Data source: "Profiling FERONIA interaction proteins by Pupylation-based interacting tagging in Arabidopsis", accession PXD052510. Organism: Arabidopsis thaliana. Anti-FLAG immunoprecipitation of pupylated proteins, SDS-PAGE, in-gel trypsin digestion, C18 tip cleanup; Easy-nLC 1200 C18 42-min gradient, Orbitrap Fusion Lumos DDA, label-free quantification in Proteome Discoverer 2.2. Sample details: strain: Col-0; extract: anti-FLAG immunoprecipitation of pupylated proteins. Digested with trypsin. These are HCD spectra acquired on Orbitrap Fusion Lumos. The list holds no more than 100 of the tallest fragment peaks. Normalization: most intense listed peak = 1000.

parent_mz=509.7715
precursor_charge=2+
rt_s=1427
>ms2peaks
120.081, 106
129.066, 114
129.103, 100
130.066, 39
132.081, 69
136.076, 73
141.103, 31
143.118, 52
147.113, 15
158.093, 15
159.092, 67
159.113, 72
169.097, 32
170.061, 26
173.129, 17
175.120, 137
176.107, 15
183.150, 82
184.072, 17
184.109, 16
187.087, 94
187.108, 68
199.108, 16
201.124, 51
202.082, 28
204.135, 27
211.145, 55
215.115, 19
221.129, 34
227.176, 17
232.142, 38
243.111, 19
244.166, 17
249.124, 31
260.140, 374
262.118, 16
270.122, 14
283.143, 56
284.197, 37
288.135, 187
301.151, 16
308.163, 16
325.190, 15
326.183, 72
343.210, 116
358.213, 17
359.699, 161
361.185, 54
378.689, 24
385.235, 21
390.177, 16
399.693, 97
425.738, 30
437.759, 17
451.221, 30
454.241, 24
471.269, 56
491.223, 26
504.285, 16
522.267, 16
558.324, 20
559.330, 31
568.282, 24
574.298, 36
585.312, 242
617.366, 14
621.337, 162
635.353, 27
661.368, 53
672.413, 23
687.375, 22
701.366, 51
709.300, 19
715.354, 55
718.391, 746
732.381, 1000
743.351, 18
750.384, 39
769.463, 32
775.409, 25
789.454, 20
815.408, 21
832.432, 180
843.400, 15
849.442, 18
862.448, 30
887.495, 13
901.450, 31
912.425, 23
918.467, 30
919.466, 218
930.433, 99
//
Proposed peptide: VSNPLFE(+57.02)R, probability 75%
Measured neutral mass: 1017.528 Da
Fragment ions:
120.081 → immonium F
158.093 → y1-NH3
159.113 → a2
169.097 → b2-H2O
175.120 → y1
187.108 → b2
283.143 → b3-H2O
301.151 → b3
325.190 → NPL internal
358.213 → PLF internal
359.699 → y5(2+)
361.185 → y2
491.223 → y3-NH3
621.337 → y4
701.366 → y5-NH3
718.391 → y5
815.408 → y6-NH3
832.432 → y6
901.450 → y7-H2O
919.466 → y7